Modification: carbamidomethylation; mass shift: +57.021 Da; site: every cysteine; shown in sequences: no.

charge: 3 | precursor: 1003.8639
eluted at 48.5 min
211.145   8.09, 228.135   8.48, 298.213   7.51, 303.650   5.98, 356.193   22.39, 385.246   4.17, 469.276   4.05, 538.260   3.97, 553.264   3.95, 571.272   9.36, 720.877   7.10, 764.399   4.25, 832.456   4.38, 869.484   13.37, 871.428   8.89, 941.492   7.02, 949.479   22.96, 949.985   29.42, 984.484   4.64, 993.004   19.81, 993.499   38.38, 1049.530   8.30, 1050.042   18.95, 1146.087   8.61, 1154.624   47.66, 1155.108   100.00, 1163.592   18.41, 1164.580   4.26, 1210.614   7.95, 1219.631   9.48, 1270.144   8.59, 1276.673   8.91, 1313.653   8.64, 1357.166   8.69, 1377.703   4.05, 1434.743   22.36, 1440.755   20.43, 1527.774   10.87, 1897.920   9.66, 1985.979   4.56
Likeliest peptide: IALSSTEPIISPSWSPSGTKVAYVSFER, probability 90%
Chemical formula: C137H213N33O43 | Monoisotopic mass: 3008.5495 Da | Mass error: +6.8 ppm | Share of listed intensity explained: 47% | Cleavages seen: 10 of 27 | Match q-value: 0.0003 | Source protein: Tol-Pal system protein TolB (tolB, A0AAQ0JI00) | Position in protein: 190-217
Fragment assignments:
mz,ion
298.213,b3
385.246,b4
538.260,y4
720.877,y13^2+
764.399,y14^2+
871.428,y7
949.479,y17^2+
949.985,y17^2+ M+1
984.484,y18-17^2+
993.004,y18^2+
993.499,y18^2+ M+1
1049.530,y19^2+
1146.087,y21-17^2+
1154.624,y21^2+
1210.614,y22-17^2+
1440.755,y13
1527.774,y14
1897.920,y17

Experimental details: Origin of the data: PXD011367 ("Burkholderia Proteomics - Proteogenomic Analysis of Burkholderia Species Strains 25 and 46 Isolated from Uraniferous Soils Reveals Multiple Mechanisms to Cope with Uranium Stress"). The sample originates from Burkholderia sp. H5.7(2011). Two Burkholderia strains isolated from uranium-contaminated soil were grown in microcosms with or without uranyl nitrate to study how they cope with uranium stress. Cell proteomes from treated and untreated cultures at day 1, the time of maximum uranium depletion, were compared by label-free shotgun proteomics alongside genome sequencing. Protein digestion was performed with trypsin. What were the spectra measured on? Q Exactive.